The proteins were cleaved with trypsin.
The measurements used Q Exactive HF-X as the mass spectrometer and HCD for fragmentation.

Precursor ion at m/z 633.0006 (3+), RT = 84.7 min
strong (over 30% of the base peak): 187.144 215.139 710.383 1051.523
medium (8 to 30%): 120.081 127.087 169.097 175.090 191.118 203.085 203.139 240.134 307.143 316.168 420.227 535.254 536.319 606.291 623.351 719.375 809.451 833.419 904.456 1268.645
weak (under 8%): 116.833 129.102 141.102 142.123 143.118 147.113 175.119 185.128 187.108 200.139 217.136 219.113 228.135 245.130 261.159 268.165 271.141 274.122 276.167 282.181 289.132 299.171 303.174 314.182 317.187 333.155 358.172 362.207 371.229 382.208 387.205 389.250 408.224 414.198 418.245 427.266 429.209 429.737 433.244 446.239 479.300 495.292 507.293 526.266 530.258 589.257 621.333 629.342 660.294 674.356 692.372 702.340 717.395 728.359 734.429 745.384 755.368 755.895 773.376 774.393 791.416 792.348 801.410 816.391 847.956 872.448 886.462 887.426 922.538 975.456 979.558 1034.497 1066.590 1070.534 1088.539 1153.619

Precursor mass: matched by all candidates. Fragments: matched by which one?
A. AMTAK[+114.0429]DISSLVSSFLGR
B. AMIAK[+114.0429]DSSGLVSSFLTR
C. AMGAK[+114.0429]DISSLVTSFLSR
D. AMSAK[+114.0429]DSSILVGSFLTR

B, that is, AMIAK[+114.0429]DSSGLVSSFLTR. Matches (b and y ions) = 4 for A, 21 for B, 8 for C and 7 for D.

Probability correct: 99%
Identified fragments: 120.081 (Imm-F); 175.090 (a2); 175.119 (y1); 203.085 (b2); 276.167 (y2); 303.174 (y5-H2O++); 316.168 (b3); 387.205 (b4); 389.250 (y3); 427.266 (internal IAK[+114.0429]); 429.209 (internal AK[+114.0429]D); 536.319 (y4); 623.351 (y5); 629.342 (b5); 692.372 (y6-H2O); 710.383 (y6); 755.895 (y13++); 791.416 (y14++); 809.451 (y7); 847.956 (y15++); 922.538 (y8); 975.456 (b9); 979.558 (y9); 1066.590 (y10); 1070.534 (b10-H2O); 1088.539 (b10); 1153.619 (y11); 1268.645 (y12)
Looks chimeric with: TIFANLADIC[+57.0215]K, 2+, precursor 633.33. Ions: 147.113 (y1); 215.139 (b2); 307.143 (y2); 362.207 (b3); 420.227 (y3); 433.244 (b4); 535.254 (y4); 606.291 (y5); 719.375 (y6); 833.419 (y7); 904.456 (y8); 1051.523 (y9)